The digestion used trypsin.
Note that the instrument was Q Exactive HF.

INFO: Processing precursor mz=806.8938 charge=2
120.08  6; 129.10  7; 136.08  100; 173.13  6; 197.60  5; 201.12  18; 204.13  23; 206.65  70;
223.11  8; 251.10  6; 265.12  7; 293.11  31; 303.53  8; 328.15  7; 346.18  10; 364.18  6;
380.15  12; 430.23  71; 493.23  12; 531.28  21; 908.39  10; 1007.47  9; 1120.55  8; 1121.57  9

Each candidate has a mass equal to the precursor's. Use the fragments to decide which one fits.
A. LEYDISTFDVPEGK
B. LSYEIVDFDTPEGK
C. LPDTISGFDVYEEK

Answer: B

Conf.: 0.99
Marked peaks: 204.13 -> y2, 430.23 -> y4, 531.28 -> y5, 908.39 -> y8, 1007.47 -> y9, 1120.55 -> y10, 201.12 -> b2, 364.18 -> b3, 493.23 -> b4, 129.10 -> y1-18, 346.18 -> b3-18, 173.13 -> a2, 223.11 -> internal-SY-28, 251.10 -> internal-SY, 265.12 -> internal-YE-28, 293.11 -> internal-YE, 328.15 -> internal-TPE, 380.15 -> internal-SYE, 120.08 -> imm F, 136.08 -> imm Y